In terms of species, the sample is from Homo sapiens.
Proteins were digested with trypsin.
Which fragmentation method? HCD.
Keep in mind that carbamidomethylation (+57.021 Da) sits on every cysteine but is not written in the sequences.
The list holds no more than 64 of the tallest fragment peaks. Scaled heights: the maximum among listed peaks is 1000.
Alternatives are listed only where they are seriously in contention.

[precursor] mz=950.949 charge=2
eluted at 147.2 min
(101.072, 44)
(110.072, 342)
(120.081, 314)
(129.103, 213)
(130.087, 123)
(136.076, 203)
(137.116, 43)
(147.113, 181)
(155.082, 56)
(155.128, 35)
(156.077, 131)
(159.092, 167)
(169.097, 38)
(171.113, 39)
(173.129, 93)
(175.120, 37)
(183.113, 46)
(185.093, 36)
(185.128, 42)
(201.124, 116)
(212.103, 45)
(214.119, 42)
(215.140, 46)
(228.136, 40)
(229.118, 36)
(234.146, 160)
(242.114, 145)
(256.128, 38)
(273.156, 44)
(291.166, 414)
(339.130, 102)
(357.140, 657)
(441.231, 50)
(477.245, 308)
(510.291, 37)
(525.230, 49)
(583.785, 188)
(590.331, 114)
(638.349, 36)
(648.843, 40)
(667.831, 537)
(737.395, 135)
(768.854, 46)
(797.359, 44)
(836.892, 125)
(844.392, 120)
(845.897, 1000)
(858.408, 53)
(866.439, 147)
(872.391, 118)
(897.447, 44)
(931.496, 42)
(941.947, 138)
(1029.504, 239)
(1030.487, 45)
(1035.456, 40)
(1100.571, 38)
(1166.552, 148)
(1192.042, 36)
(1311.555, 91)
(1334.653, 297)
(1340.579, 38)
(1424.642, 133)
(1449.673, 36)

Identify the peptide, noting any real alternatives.
#1 (pyro)-QVPGSDPAHYEFLWGSK, probability 0.99

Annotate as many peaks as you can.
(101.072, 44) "imm. Q"
(110.072, 342) "imm. H"
(120.081, 314) "imm. F"
(129.103, 213) "y1-18"
(130.087, 123) "y1-17"
(136.076, 203) "imm. Y"
(137.116, 43) "none"
(147.113, 181) "y1"
(155.082, 56) "internal PG"
(155.128, 35) "none"
(156.077, 131) "none"
(159.092, 167) "imm. W"
(169.097, 38) "internal PA"
(171.113, 39) "none"
(173.129, 93) "none"
(175.120, 37) "none"
(183.113, 46) "a2"
(185.093, 36) "none"
(185.128, 42) "none"
(201.124, 116) "none"
(212.103, 45) "none"
(214.119, 42) "none"
(215.140, 46) "none"
(228.136, 40) "none"
(229.118, 36) "none"
(234.146, 160) "y2"
(242.114, 145) "internal PGS"
(256.128, 38) "none"
(273.156, 44) "y3-18"
(291.166, 414) "y3"
(339.130, 102) "none"
(357.140, 657) "internal PGSD"
(441.231, 50) "none"
(477.245, 308) "y4"
(510.291, 37) "none"
(525.230, 49) "internal PGSDPA"
(583.785, 188) "y9^2+"
(590.331, 114) "y5"
(638.349, 36) "none"
(648.843, 40) "none"
(667.831, 537) "y11^2+"
(737.395, 135) "y6"
(768.854, 46) "y13^2+"
(797.359, 44) "y14^2+"
(836.892, 125) "y15-18^2+"
(844.392, 120) "a9"
(845.897, 1000) "y15^2+"
(858.408, 53) "none"
(866.439, 147) "y7"
(872.391, 118) "b9"
(897.447, 44) "none"
(931.496, 42) "none"
(941.947, 138) "parent-18^2+"
(1029.504, 239) "y8"
(1030.487, 45) "none"
(1035.456, 40) "b10"
(1100.571, 38) "none"
(1166.552, 148) "y9"
(1192.042, 36) "none"
(1311.555, 91) "b12"
(1334.653, 297) "y11"
(1340.579, 38) "none"
(1424.642, 133) "b13"
(1449.673, 36) "y12"

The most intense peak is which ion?
m/z 845.897 represents y15^2+, namely the last 15 residues (PGSDPAHYEFLWGSK), charge 2+.

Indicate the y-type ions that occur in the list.
y1, y2, y3, y4, y5, y6, y7, y8, y9, y11, y12, y13, y14 and y15.